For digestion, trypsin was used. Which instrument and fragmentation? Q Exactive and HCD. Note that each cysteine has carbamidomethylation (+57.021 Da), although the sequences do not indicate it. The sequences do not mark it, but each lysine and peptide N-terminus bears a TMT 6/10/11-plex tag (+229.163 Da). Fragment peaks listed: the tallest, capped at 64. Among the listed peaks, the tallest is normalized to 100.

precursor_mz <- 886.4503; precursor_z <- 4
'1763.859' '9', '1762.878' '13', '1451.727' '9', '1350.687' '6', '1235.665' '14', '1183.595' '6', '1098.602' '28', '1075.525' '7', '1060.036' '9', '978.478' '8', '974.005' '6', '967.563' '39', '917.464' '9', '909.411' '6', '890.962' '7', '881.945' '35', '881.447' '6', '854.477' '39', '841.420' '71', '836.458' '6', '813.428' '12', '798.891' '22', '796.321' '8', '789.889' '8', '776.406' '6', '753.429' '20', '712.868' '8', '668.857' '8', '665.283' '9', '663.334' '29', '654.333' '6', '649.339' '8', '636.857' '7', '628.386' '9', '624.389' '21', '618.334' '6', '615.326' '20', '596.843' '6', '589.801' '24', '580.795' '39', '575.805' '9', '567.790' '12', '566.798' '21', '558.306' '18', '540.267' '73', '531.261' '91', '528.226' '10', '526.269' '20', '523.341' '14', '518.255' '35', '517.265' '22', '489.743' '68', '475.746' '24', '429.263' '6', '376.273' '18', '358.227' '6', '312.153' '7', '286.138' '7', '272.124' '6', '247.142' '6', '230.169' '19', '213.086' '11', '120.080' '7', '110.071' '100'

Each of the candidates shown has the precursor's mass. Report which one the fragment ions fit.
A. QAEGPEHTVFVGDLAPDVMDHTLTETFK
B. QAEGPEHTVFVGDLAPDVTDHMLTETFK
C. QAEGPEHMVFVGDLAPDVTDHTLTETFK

Answer: B
b and y ions with a match: 25 for A, 28 for B and 13 for C.

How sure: near certain, 99%
Interpreted peaks: immonium H (110.071) | immonium F (120.080) | int. PD (213.086) | cleaved tag (230.169) | int. VF (247.142) | int. VGD (272.124) | int. GDL (286.138) | int. PDV (312.153) | b1 (358.227) | y1 (376.273) | b2 (429.263) | b7++ (489.743) | y2 (523.341) | int. PDVTD (528.226) | b8-H2O++ (531.261) | b8++ (540.267) | b3 (558.306) | b9-H2O++ (580.795) | b9++ (589.801) | b4 (615.326) | y8++ (618.334) | y3 (624.389) | b10-H2O++ (654.333) | b10++ (663.334) | int. PDVTDH (665.283) | b11++ (712.868) | y4 (753.429) | b13-H2O++ (789.889) | b13++ (798.891) | a6 (813.428) | b6 (841.420) | y5 (854.477) | y13++ (881.945) | y14++ (917.464) | y6 (967.563) | y15++ (974.005) | b7 (978.478) | y17++ (1060.036) | y7 (1098.602) | y8 (1235.665) | y9 (1350.687) | y10 (1451.727) | y13 (1762.878) | b15-NH3 (1763.859)